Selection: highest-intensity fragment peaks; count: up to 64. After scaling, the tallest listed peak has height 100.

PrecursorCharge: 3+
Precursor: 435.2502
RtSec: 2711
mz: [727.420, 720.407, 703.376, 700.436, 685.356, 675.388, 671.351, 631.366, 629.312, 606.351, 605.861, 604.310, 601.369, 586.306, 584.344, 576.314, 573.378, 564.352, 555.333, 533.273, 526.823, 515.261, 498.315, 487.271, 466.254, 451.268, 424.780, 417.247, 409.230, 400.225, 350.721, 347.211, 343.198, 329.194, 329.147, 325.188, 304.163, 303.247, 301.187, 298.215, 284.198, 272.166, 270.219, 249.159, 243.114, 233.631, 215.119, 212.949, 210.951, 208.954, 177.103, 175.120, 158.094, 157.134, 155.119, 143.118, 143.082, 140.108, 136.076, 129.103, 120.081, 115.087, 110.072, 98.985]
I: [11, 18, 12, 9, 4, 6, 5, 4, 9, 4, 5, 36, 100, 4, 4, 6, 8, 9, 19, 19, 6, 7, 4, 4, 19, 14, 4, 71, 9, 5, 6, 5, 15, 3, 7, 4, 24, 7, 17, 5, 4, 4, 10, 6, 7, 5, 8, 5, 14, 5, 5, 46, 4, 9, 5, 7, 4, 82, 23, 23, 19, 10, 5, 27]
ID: KFAADAVK(+56.03)LER 0.90
Modifications: propionylation on K8
Mass error: -0.6 ppm
Explained intensity: 51%
Cleavages seen: 7 of 10
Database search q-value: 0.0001
From protein: Transaldolase (TALDO1, P37837)
Species: Homo sapiens
Stretches of unproven order: K1-A3, A4-D5
Peaks accounted for: 115.087 [int. AA-CO], 120.081 [Imm-F], 143.082 [int. AA], 158.094 [y1-NH3+], 175.120 [y1+], 270.219 [int. K(+56.03)L-CO], 284.198 [int. VK(+56.03)], 298.215 [int. K(+56.03)L], 301.187 [y4++], 304.163 [y2+], 329.147 [int. AADA], 329.194 [b3-H2O+], 347.211 [b3+], 350.721 [y5++], 400.225 [y3-NH3+], 417.247 [y3+], 515.261 [b5-H2O+], 533.273 [b5+], 576.314 [a6+], 584.344 [y4-NH3+], 586.306 [b6-H2O+], 601.369 [y4+], 604.310 [b6+], 675.388 [a7+], 700.436 [y5+], 703.376 [b7+]

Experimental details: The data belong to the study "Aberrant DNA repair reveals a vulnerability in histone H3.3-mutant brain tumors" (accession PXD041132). The sample under study is from Homo sapiens. Conditions of this sample: strain: U2OS; material: cells (histone gel bands from total extract). Digestion of the proteins employed trypsin. The mass spectrometer used was Q Exactive HF, with HCD as the fragmentation method.